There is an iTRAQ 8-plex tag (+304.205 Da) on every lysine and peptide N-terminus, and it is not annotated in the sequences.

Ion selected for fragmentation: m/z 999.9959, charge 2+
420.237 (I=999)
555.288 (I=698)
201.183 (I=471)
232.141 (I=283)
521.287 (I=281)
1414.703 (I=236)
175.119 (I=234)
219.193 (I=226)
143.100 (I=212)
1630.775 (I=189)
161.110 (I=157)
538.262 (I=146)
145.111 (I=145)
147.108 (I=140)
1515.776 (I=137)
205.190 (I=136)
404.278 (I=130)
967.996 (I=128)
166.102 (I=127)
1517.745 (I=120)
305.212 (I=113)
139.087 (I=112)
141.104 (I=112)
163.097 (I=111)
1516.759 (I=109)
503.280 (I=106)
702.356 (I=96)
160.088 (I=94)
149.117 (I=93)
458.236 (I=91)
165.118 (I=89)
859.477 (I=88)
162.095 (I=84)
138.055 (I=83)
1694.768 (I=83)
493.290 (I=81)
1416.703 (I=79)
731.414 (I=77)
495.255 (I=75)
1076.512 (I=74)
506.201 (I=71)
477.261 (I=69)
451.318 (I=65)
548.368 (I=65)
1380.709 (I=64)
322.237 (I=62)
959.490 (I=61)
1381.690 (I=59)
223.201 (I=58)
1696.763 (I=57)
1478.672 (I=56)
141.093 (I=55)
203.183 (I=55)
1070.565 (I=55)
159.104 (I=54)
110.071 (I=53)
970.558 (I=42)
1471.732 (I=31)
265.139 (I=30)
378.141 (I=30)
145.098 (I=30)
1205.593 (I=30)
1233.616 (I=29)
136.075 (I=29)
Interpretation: DTPLQM(+15.99)QYFPPEGR (confidence 99%)
Mods: oxidation on M6
Formula: C82[13C]7H135N22[15N]O27S
Calculated monoisotopic mass: 1997.9824 Da
Mass error: -2.6 ppm
Share of listed intensity explained: 45%
Bonds covered: 8 of 13
Source protein: Sodium/potassium-transporting ATPase subunit beta (A0A3Q1EAW8)
Protein positions: 285-298
Species: Acanthochromis polyacanthus
Peak annotations:
  136.075 Imm-Y
  175.119 y1
  232.141 y2
  305.212 intact tag
  420.237 b1
  458.236 y4
  493.290 a2
  503.280 b2-H2O
  521.287 b2
  538.262 y5-NH3
  555.288 y5
  702.356 y6
  859.477 b5
  967.996 precursor-CH4SO^2
  1076.512 y9-CH4SO
  1380.709 b9-CH4SO
  1414.703 y12-CH4SO

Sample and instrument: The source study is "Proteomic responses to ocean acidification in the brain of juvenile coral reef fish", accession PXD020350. Taxon: Acanthochromis polyacanthus. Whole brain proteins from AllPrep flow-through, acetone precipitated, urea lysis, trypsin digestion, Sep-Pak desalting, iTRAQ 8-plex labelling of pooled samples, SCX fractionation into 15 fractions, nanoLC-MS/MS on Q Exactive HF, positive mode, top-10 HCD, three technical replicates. The sample: material: whole brain; time: juvenile, 5 weeks old; extract: protein, tryptic peptides, SCX fractionated; mixed channels: control and elevated CO2 (short-term, long-term, inter-generational) for sensitive and tolerant parental phenotypes. Protease: trypsin. Mass spectrometer used: Q Exactive HF.